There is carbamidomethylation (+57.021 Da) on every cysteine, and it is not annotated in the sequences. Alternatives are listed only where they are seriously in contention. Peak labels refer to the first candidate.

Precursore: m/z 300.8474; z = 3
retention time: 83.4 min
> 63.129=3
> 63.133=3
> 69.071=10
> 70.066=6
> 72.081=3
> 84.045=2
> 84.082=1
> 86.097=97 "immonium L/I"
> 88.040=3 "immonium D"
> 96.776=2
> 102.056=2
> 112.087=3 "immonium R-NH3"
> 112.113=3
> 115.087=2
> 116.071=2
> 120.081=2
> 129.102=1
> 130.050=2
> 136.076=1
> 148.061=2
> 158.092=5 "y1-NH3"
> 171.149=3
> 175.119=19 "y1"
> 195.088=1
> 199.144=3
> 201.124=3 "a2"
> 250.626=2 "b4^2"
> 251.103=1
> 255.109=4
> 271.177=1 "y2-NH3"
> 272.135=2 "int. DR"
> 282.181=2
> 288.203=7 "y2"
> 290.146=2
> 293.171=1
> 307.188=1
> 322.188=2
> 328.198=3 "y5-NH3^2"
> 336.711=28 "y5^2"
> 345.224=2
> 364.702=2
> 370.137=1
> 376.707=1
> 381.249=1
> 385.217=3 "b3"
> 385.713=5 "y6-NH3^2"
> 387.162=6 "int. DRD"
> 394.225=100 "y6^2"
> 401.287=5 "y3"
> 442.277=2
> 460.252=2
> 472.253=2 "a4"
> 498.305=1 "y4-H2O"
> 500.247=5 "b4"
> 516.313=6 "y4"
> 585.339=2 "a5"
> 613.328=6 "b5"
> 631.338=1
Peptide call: IDRDILR
Probability correct: 0.95
Runners-up: LDRDILR (confidence 0.05)
Calculated monoisotopic mass: 899.5189 Da
Error: +1.7 ppm
Bonds covered: 6 of 6
Precursor neutral mass: 899.520 Da
Stretches of unproven order: none

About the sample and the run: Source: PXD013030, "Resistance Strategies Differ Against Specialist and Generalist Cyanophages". Enzymatic digestion was performed using trypsin. Fragmentation: HCD; instrument: Q Exactive.